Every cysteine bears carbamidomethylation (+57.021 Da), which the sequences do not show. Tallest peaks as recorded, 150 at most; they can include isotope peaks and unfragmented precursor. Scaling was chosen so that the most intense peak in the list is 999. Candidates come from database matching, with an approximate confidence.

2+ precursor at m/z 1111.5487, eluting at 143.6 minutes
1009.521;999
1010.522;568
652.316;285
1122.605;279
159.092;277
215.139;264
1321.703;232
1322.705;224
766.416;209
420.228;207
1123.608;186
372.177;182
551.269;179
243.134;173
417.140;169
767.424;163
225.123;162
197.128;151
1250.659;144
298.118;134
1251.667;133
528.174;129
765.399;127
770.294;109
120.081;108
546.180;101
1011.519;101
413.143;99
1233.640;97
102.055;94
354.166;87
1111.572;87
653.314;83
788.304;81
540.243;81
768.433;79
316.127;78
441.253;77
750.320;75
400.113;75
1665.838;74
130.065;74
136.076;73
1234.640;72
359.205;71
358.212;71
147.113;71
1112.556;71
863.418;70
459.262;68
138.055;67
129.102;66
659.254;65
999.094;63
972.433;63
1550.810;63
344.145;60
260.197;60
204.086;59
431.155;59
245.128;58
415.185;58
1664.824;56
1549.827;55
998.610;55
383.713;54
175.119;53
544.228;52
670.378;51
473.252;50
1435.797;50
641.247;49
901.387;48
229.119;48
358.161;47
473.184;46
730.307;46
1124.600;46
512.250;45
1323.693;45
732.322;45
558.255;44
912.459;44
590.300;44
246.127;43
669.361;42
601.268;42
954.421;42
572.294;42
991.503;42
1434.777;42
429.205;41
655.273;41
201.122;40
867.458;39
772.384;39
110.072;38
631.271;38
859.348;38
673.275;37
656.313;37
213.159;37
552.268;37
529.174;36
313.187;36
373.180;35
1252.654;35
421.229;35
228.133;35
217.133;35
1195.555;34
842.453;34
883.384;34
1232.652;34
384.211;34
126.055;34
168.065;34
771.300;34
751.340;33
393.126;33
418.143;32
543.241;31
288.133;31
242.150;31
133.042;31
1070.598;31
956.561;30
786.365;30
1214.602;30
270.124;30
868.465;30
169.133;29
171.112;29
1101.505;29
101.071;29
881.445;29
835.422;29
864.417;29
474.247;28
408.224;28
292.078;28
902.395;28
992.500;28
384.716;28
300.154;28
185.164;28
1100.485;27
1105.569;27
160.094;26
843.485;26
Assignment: EIEWDDLAQLPFLTMCIK
Match probability: 99%
Mods: only the fixed ones
Molecular formula: C101H156N22O30S2
Mass error: +1.3 ppm
Matched intensity: 68%
Bond coverage: 16 of 17
Neutral mass: 2221.083 Da
Order taken from the database: E1-I2
Interpreted peaks: 101.071: imm(Q) | 102.055: a1 | 120.081: imm(F) | 129.102: y1-H2O | 133.042: imm(C(cam)) | 147.113: y1 | 159.092: imm(W) | 160.094: imm(W) 13C | 201.122: int DL-CO | 215.139: a2 | 217.133: int PF-CO | 225.123: b2-H2O | 229.119: int DL | 242.150: int QL | 243.134: b2 | 245.128: int PF | 260.197: y2 | 288.133: int EW-CO | 292.078: int MC | 298.118: int EW-H2O | 300.154: int DLA | 313.187: int LAQ | 316.127: int EW | 344.145: int DDL | 354.166: b3-H2O | 358.212: int LPF | 372.177: b3 | 373.180: b3 13C | 393.126: int TMC | 413.143: int EWD-H2O | 415.185: int DDLA | 417.140: int WDD | 418.143: int WDD 13C | 420.228: y3 | 421.229: y3 13C | 431.155: int EWD | 459.262: int PFLT | 540.243: b4-H2O | 546.180: int EWDD | 551.269: y4 | 552.268: y4 13C | 558.255: b4 | 590.300: int PFLTM | 652.316: y5 | 653.314: y5 13C | 655.273: b5-H2O | 673.275: b5 | 765.399: y6 | 770.294: b6-H2O | 771.300: b6-H2O 13C | 788.304: b6 | 883.384: b7-H2O | 901.387: b7 | 902.395: b7 13C | 912.459: y7 | 954.421: b8-H2O | 972.433: b8 | 991.503: y8-H2O | 992.500: y8-H2O 13C | 1009.521: y8 | 1010.522: y8 13C | 1011.519: y8 13C2 | 1100.485: b9 | 1105.569: y9-NH3 | 1122.605: y9 | 1123.608: y9 13C | 1195.555: b10-H2O | 1232.652: y10-H2O | 1233.640: y10-NH3 | 1234.640: y10-NH3 13C | 1250.659: y10 | 1251.667: y10 13C | 1321.703: y11 | 1322.705: y11 13C | 1434.777: y12 | 1549.827: y13 | 1664.824: y14 | 1665.838: y14 13C

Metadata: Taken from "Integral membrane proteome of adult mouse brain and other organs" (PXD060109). Sample organism: Mus musculus. Digestion was done with trypsin.